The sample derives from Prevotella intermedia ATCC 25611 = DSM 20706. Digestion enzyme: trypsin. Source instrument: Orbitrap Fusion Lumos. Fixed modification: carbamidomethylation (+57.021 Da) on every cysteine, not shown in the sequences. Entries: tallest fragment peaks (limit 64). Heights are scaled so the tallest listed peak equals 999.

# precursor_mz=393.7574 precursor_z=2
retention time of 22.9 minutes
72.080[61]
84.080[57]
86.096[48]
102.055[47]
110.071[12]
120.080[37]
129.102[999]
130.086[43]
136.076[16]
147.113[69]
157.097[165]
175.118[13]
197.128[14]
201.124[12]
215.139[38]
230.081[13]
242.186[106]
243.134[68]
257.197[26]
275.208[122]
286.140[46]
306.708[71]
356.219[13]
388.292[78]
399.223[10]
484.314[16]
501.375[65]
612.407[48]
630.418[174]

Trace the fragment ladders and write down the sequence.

The precursor sits at m/z 393.7574 with charge 2+, so the neutral mass is 785.500 Da.

y-ion series, C-terminus onward, starting at 19.018 (water plus a proton):
y1 147.113: +128.095 = K
y2 275.208: +128.095 = K
y3 388.292: +113.084 = L/I
y4 501.375: +113.083 = L/I
y5 630.418: +129.043 = E
From the last y ion to the whole peptide (MH+): 156.09 = a gap consistent with R, or G + V

The b ladder begins at 1.007 (a proton) and is read from the N-terminus:
b? 157.097: +156.090 = a gap consistent with R, or G + V
b? 286.140: +129.043 = E
b? 399.223: +113.083 = L/I
From the final b ion to the full peptide (MH+, water subtracted): 369.27 = unidentified residues

Putting the steps together: {156.090}ELLKK. This is not a full sequence. L is written for L/I.

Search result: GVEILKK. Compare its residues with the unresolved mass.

GV weighs 156.090, for the gap of 156.090.
Peptide mass: 785.501 Da (calculated).

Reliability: high
Labelled peaks: imm. V at 72.080, imm. K-17 at 84.080, imm. L/I at 86.096, imm. E at 102.055, a2 at 129.102, y1-17 at 130.086, y1 at 147.113, b2 at 157.097, int EI-28 at 215.139, int LK at 242.186, int EI at 243.134, y2-18 at 257.197, y2 at 275.208, b3 at 286.140, y5-18(2+) at 306.708, int EIL at 356.219, y3 at 388.292, b4 at 399.223, int EILK at 484.314, y4 at 501.375, y5-18 at 612.407, y5 at 630.418